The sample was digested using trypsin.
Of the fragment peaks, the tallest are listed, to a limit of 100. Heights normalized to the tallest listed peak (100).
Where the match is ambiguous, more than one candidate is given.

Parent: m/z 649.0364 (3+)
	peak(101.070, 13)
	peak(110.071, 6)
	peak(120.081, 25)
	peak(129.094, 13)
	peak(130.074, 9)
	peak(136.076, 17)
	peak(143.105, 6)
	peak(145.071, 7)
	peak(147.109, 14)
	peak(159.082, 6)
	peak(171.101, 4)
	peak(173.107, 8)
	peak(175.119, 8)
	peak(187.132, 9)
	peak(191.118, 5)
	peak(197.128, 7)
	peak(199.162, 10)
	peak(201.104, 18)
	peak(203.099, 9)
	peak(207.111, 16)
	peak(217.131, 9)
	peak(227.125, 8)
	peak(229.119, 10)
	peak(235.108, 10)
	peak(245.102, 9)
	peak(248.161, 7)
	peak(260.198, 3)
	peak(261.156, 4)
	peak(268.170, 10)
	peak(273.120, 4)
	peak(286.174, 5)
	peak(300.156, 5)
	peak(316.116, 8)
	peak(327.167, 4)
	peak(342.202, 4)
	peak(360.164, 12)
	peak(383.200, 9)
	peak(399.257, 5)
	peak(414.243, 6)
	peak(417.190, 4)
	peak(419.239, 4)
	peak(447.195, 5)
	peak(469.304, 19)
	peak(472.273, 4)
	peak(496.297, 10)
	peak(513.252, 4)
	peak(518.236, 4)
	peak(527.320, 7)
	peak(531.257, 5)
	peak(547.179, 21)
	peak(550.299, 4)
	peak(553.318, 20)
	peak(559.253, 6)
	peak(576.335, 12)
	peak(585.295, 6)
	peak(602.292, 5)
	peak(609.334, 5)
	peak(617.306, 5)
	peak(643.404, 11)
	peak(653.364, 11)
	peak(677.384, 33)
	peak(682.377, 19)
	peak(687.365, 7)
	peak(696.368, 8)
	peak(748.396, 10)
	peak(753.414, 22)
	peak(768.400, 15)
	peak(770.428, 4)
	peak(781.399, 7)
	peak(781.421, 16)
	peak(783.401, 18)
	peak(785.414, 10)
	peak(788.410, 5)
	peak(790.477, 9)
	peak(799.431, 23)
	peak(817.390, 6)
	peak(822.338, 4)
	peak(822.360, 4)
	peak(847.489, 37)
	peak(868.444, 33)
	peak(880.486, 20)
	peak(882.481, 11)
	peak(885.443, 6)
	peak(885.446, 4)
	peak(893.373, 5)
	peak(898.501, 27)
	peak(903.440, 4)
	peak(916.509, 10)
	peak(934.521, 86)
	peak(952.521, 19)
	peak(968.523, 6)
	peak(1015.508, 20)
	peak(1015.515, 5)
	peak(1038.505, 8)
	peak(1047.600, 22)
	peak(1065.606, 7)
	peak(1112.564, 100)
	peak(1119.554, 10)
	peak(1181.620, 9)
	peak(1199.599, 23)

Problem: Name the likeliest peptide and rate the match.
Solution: LTALQGSQVISGLTSQLTK [99%]

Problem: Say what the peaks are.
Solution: 101.070 imm(Q) | 197.128 b2-H2O+ | 248.161 y2+ | 268.170 b3-H2O+ | 273.120 QGS internal | 286.174 b3+ | 399.257 b4+ | 472.273 y4-NH3+ | 527.320 b5+ | 576.335 y5+ | 653.364 b7-H2O+ | 677.384 y6+ | 781.421 b8-H2O+ | 790.477 y7+ | 799.431 b8+ | 847.489 y8+ | 880.486 b9-H2O+ | 898.501 b9+ | 916.509 y18++ | 934.521 y9+ | 1047.600 y10+

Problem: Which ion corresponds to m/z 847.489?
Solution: Ion: y8+. m/z: 847.489. Corresponds to the last 8 residues (GLTSQLTK), charge 1+.

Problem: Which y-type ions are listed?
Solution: y2, y5, y6, y7, y8, y9, y10 and y18.